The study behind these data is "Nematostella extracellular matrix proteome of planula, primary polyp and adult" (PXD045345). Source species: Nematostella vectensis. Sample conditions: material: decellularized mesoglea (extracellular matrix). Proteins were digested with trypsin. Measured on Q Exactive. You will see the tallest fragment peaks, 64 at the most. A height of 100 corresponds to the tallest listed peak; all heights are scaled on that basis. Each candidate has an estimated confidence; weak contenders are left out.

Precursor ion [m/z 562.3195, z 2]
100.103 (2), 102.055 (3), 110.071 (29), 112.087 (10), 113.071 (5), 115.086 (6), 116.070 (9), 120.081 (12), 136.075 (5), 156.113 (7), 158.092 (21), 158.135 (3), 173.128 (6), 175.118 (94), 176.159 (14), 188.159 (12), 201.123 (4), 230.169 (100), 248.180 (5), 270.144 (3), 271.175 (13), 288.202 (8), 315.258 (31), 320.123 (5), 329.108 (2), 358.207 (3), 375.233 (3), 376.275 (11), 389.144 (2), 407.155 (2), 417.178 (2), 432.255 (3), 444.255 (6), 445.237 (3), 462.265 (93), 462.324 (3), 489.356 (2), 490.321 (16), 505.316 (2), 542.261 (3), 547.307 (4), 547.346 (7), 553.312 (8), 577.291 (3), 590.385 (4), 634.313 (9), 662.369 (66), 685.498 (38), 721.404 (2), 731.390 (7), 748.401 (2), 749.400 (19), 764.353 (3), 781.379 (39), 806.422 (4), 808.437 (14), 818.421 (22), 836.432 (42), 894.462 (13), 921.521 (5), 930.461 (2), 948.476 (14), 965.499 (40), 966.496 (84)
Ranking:
  (+229.16)-IFGDSSIR [0.99]
Modified residues: a TMT 6/10/11-plex tag on the N-terminus
Chemical formula: C47[13C]4H83N12[15N]O15
Calculated mass: 1122.6236 Da
Precursor mass error: +0.7 ppm
Cleavages seen: 7 of 7
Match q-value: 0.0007
Species: Nematostella vectensis
Precursor neutral mass: 1122.624 Da
Order not fixed by the main ion series: none
Peak identities: y1+ at 175.118; y2+ at 288.202; y3+ at 375.233; y4+ at 462.265; y5+ at 577.291; y6+ at 634.313; y7+ at 781.379; b2+ at 490.321; b3+ at 547.346; b4+ at 662.369; b5+ at 749.400; b6+ at 836.432; y1-NH3+ at 158.092; y2-NH3+ at 271.175; y3-NH3+ at 358.207; y4-H2O+ at 444.255; y4-NH3+ at 445.237; y7-NH3+ at 764.353; b5-H2O+ at 731.390; b6-H2O+ at 818.421; a1+ at 315.258; a2+ at 462.324; a5+ at 721.404; a6+ at 808.437; precursor-H2O++ at 553.312; SI-CO internal at 173.128; SI internal at 201.123; FGD internal at 320.123; FGDS internal at 407.155; imm. R-NH3 at 112.087; imm. F at 120.081; cleaved tag at 230.169